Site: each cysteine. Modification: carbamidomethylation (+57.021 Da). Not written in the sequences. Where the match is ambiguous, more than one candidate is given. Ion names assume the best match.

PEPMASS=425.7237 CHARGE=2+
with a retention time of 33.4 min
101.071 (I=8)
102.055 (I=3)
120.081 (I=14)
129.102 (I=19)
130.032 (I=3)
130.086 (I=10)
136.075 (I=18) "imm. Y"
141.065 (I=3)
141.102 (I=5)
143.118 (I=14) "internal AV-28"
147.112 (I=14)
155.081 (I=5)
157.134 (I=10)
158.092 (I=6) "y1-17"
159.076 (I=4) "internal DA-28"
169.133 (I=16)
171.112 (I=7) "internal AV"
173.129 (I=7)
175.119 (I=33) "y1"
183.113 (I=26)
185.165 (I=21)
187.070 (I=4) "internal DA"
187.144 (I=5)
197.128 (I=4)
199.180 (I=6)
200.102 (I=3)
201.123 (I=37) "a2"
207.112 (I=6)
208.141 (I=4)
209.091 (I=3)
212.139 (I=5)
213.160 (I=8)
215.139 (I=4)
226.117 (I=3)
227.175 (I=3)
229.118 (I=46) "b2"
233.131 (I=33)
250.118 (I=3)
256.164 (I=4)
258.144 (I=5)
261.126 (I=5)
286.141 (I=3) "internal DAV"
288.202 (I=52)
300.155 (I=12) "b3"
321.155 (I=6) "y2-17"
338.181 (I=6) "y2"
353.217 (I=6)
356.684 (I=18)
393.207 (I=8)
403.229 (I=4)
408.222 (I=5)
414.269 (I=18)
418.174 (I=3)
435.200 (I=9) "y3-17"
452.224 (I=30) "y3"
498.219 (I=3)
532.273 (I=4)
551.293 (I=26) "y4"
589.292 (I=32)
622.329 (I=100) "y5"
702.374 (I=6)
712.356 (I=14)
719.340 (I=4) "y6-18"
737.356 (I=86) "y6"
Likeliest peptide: LDAVNYR
Estimated probability: 99%
Competing matches: nothing close
Explained intensity: 50% | Backbone bonds with an ion: 6 of 6 | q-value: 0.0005 | Observed mass: 849.433 Da | Order not fixed by the main ion series: none
Likely also present: M[Oxidation]LGEDLR/2 at m/z 425.21, with b2 261.126, y2 288.202, y3 403.229, y4 532.273, y5 589.292, y6 702.374

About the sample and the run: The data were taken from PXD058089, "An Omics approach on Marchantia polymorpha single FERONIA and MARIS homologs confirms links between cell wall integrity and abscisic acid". The sample was obtained from Marchantia polymorpha. Recorded for this sample: run type: fraction series; material: thallus with rhizoids; pooled conditions: Tak-1, Tak-2, Mpfer-1, Mpmri-1; extract: strong cation exchange fractionation; fraction: SCX fraction 6. Proteins were proteolysed with trypsin. Mass spectrometer Q Exactive Plus, fragmentation HCD.